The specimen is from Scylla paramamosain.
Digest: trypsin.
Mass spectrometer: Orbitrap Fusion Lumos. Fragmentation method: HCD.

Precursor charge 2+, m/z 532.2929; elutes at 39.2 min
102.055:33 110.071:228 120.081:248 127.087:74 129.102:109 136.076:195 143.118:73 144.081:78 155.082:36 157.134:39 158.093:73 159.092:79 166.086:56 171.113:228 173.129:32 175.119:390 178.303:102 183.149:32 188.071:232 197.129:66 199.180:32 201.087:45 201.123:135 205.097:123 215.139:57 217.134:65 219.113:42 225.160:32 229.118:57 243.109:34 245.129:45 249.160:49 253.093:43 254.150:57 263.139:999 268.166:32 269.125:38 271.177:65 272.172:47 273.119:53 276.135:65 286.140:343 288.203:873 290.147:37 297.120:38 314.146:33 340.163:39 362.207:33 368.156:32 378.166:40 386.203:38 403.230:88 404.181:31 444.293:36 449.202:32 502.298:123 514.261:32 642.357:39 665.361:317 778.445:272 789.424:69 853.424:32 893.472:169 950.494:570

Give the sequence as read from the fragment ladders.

The precursor appears at m/z 532.2929 with charge 2+; its neutral mass is 1062.571 Da.

From the C-terminus, the y series, with water plus one proton (19.018) as its origin:
y1 175.119: +156.101 = R
y2 288.203: +113.084 = L/I
y3 403.230: +115.027 = D
y4 502.298: +99.068 = V
y5 665.361: +163.063 = Y
y6 778.445: +113.084 = L/I
y7 893.472: +115.027 = D
y8 950.494: +57.022 = G
From the final y ion to the full peptide (MH+): 113.08 = L/I

b series | from N-terminus | start H+ (1.007):
b2 171.113: +170.106 = possibly A + V, or G + L/I (order not shown)
b3 286.140: +115.027 = D

Spectrum assigned to IGDLYVDLR (calc. 1062.571 Da). The steps do not tell L from I, so the letters chosen there are not shown by the ladders.

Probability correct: 0.99
Peak identities: y1 = 175.119; y2 = 288.203; y3 = 403.230; y4 = 502.298; y5 = 665.361; y6 = 778.445; y7 = 893.472; y8 = 950.494; b2 = 171.113; b3 = 286.140; y1-NH3 = 158.093; y2-NH3 = 271.177; y3-NH3 = 386.203; a2 = 143.118; int. DL-CO = 201.123; int. DL = 229.118; int. YV = 263.139; int. YVD = 378.166; int. GDLY = 449.202; Imm-Y = 136.076